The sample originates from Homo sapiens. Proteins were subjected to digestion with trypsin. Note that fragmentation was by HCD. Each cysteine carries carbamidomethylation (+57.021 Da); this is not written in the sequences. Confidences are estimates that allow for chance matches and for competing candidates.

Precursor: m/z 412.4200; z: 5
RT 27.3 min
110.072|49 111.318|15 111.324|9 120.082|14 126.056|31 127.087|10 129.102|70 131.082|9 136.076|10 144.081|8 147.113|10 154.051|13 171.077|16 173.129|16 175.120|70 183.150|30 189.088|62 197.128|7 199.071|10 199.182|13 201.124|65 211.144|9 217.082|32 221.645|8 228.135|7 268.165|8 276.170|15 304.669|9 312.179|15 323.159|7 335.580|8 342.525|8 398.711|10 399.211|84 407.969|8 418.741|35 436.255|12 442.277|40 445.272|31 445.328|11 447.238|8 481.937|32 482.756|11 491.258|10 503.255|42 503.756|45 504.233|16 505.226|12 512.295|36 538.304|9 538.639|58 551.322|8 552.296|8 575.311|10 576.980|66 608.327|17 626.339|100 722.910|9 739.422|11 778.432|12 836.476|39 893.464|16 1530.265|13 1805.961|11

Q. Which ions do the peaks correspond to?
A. imm H (110.072), a2 (173.129), y1 (175.120), internal-PI-CO (183.150), internal-SE-CO (189.088), internal-SE-H2O (199.071), b2 (201.124), internal-PI (211.144), internal-SE (217.082), internal-IN (228.135), y5-H2O(2+) (304.669), y2 (312.179), y3 (399.211), y7(2+) (418.741), y11(3+) (436.255), y12(3+) (481.937), y4 (512.295), y14(3+) (538.639), y15(3+) (576.980), y5-H2O (608.327), y5 (626.339), y6 (739.422), y7 (836.476)

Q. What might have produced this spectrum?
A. LSEDGLHREGKPINLSHR [0.90]

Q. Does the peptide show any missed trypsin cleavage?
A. The enzyme failed to cut after R8, giving a count of 1.